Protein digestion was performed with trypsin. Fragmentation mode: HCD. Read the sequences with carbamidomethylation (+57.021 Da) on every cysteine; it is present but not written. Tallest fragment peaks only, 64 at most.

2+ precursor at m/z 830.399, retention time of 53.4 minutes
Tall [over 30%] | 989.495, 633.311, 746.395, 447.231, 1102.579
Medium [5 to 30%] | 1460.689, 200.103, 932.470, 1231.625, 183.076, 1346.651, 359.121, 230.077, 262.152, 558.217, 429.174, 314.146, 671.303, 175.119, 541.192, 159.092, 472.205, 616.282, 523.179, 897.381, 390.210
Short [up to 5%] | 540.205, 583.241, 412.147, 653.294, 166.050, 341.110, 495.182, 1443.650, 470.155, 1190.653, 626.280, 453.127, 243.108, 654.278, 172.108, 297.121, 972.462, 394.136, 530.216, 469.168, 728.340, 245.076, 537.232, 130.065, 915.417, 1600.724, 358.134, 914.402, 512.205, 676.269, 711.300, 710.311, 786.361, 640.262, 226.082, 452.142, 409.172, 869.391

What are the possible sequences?
1. AQNDQ(+0.98)LGWLWGQSR [0.99]

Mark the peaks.
imm W: 159.092
a_2: 172.108
y_1: 175.119
b_2-NH3: 183.076
b_2: 200.103
internal-ND: 230.077
internal-QN: 243.108
internal-DQ(+0.98): 245.076
y_2: 262.152
b_3-NH3: 297.121
b_3: 314.146
internal-QND: 358.134
internal-NDQ(+0.98): 359.121
y_3: 390.210
b_4-NH3: 412.147
b_4: 429.174
y_4: 447.231
internal-NDQ(+0.98)L: 472.205
b_5-H2O: 540.205
b_5-NH3: 541.192
b_5: 558.217
y_5-NH3: 616.282
y_5: 633.311
b_6-H2O: 653.294
b_6-NH3: 654.278
b_6: 671.303
b_7-H2O: 710.311
b_7-NH3: 711.300
y_6: 746.395
y_13-NH3^2: 786.361
b_8-NH3: 897.381
b_8: 914.402
y_7: 932.470
y_8-NH3: 972.462
y_8: 989.495
y_9: 1102.579
y_10: 1231.625
y_11: 1346.651
y_12: 1460.689

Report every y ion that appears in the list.
y1, y2, y3, y4, y5, y6, y7, y8, y9, y10, y11 and y12.

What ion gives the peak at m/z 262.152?
That's y_2 at m/z 262.152, in other words the last 2 residues (SR), charge 1+.

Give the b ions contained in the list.
b2, b3, b4, b5, b6 and b8.

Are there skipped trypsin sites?
No.